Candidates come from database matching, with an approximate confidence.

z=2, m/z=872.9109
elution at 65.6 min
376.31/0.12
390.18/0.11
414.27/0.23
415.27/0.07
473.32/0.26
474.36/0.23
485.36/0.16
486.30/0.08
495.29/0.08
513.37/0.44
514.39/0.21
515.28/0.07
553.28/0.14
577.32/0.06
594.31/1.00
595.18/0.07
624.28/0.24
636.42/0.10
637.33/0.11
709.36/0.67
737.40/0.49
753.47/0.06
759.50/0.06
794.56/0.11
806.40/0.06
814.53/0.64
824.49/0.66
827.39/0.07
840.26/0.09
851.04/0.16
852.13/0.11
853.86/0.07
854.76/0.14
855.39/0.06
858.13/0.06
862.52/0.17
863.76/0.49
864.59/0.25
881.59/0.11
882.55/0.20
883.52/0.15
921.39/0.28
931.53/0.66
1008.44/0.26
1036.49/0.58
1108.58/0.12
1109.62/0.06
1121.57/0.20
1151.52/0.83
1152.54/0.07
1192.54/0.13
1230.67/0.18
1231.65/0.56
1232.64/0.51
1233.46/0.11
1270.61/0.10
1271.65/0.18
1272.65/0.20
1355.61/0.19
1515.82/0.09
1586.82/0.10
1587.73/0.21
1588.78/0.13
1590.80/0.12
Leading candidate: [+229.1629]-C[+57.0215]YALSPDDGTNFR
How sure: 99%
Other possibilities: none close
Modifications: a TMT 6/10/11-plex tag on the N-terminus and carbamidomethylation on C1
Mass error: -1.0 ppm
Protein match: UDP-N-acetylglucosamine--peptide N-acetylglucosaminyltransferase 110 kDa subunit (OGT, O15294)
Residues: 590-602
Species: Homo sapiens
Order taken from the database: P6-D7, G9-R13
Assigned peaks:
594.31,y5
1151.52,b8
709.36,y6
824.49,b5 or y7
1036.49,b7
737.40,b4
863.76,prec-H2O++
921.39,y8
1008.44,y9
624.28,b3
1121.57,y10
1355.61,y12
553.28,b2
1192.54,y11
390.18,b1
595.18,y5 isotope
1152.54,b8 isotope
577.32,y5-NH3

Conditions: Taxonomy: Homo sapiens. Recorded for this sample: fraction: 18. The peptides come from proteins digested with trypsin. Mass spectrometer Orbitrap Fusion Lumos, fragmentation CID. MS2 resolution: low (0.5 m/z tolerance).